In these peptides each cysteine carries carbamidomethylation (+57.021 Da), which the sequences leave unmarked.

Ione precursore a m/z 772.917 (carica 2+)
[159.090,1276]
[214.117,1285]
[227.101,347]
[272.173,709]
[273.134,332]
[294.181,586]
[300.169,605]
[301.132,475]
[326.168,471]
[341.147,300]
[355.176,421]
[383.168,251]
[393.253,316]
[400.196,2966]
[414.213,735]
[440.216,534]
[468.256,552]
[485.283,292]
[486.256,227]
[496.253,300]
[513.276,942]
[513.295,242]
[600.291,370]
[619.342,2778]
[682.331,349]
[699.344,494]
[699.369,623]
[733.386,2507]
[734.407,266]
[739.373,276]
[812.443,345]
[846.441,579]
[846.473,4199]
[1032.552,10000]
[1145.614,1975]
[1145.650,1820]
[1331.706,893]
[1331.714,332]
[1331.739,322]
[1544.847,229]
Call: VNWLWINPEVFK (prob. 99%)
Chemical formula: C77H109N17O17
Calculated mass: 1543.8187 Da
Matched intensity: 83%
Stretches of unproven order: V1-N2, P8-E9, F11-K12
Fragment annotation:
ion	m/z
y8	1032.552
y7	846.473
b3	400.196
y5	619.342
y6	733.386
y9	1145.650
b2	214.117
imm. W	159.090
b4	513.276
int(NWL)	414.213
int(WL-CO)	272.173
b5	699.369
int(WL)	300.169
y2	294.181
int(NPEV)	440.216
int(PEV)	326.168
int(NWLW)	600.291
b5-NH3	682.331
int(PE)	227.101
b6	812.443
y10	1331.714
y3	393.253
int(NPE)	341.147
b4-NH3	496.253
a4	485.283
b3-NH3	383.168

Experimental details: Sample: Pseudomonas syringae. Conditions of this sample: material: culture supernatant (secretome); medium: hrp-inducing minimal medium (HIM). The peptides result from digestion with trypsin. Note that the instrument was TripleTOF 5600.